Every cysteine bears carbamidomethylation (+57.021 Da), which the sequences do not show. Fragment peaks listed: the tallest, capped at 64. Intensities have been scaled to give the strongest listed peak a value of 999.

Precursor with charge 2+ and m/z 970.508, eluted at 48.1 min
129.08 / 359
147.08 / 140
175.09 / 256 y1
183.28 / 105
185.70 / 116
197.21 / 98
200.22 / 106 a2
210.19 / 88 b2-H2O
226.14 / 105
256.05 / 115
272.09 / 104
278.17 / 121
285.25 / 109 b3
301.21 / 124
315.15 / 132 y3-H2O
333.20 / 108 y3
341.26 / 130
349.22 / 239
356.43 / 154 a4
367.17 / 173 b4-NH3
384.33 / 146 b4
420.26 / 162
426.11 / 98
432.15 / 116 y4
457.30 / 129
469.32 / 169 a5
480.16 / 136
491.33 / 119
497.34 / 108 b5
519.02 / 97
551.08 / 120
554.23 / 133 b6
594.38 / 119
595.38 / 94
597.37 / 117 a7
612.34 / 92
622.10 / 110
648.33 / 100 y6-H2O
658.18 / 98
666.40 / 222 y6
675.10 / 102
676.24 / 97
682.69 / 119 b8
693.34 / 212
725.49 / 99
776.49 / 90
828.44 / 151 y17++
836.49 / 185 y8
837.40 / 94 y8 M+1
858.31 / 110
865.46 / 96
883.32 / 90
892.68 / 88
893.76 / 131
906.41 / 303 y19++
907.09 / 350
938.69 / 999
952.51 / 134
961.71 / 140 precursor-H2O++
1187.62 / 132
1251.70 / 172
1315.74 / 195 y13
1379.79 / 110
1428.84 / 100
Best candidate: KVGVLGAGM[Oxidation]M[Oxidation]GAGIAYVSAR
Assignment confidence: 0.99
Also possible: none close
Molecular formula: C83H142N24O25S2
Calculated mass: 1939.0019 Da
Explained intensity: 35%
Protein match: 3-hydroxyacyl-CoA dehydrogenase (MSMEG_5720, A0R465)
Residues: 327-346
Stretches of unproven order: V2-G3, M9-A12, G13-I14, A15-Y16, S18-A19

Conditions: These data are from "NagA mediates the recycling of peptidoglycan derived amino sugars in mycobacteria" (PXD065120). Source organism: Mycolicibacterium smegmatis. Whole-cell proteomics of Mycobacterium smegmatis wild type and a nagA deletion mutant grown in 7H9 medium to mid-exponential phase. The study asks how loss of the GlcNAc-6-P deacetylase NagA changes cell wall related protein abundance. The digest was prepared with trypsin. The measurements were made on Orbitrap Fusion. Fragments were measured at unit resolution, so match them within 0.5 m/z.